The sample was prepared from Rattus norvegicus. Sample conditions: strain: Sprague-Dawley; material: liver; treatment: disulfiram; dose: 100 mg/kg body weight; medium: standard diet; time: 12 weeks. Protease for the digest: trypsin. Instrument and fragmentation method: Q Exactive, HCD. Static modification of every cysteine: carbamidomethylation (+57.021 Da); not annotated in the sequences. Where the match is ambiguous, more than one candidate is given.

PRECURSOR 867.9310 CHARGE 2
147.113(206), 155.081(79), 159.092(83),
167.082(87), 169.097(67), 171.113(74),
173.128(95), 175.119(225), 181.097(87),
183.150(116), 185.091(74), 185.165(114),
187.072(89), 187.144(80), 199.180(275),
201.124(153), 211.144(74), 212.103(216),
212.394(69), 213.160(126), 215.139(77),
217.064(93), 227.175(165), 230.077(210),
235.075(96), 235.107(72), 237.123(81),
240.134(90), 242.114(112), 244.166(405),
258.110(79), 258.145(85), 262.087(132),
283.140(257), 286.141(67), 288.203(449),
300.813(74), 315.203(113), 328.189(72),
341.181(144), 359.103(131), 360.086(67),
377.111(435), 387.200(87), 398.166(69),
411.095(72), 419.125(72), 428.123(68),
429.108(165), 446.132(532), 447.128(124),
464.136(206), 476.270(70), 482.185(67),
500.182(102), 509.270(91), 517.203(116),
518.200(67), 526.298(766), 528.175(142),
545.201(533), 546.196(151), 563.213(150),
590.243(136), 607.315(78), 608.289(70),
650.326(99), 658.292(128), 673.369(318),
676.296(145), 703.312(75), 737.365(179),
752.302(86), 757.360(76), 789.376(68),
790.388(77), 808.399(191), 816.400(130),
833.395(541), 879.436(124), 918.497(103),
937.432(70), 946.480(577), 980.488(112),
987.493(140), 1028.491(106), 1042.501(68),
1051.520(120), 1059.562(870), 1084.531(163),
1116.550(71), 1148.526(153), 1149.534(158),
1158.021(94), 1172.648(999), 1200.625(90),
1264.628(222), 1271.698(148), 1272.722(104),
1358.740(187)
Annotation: 147.113 = y1 +K, 244.166 = y2 +P, 315.203 = y3 +A, 526.298 = y5 +PN, 673.369 = y6 +F, 833.395 = y7 +C, 946.480 = y8 +I, 1059.562 = y9 +L, 1172.648 = y10 +I, 1271.698 = y11 +V, 1358.740 = y12 +S, 230.077 = b2 +DN, 377.111 = b3 +M[Oxidation], 464.136 = b4 +S, 563.213 = b5 +V, 676.296 = b6 +I, 789.376 = b7 +L, 509.270 = y5-NH3, 359.103 = b3-H2O, 360.086 = b3-NH3, 446.132 = b4-H2O, 545.201 = b5-H2O, 658.292 = b6-H2O, 169.097 = int AP, 185.165 = int VI-CO, 199.180 = int IL-CO, 212.103 = int PN, 213.160 = int VI, 217.064 = int M[Oxidation]S-H2O, 227.175 = int IL, 235.075 = int M[Oxidation]S, 262.087 = int NM[Oxidation], 283.140 = int PNA
Top hit: DNM[Oxidation]SVILICFPNAPK
Confidence in the match: 0.99
Other contenders: none close
Modifications: oxidation on M3
Elemental formula: C76H123N19O23S2
Bonds covered: 12 of 14
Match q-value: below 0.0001
From protein: Protein phosphatase 1A (Ppm1a, P20650)
Organism: Rattus norvegicus
Observed mass: 1733.847 Da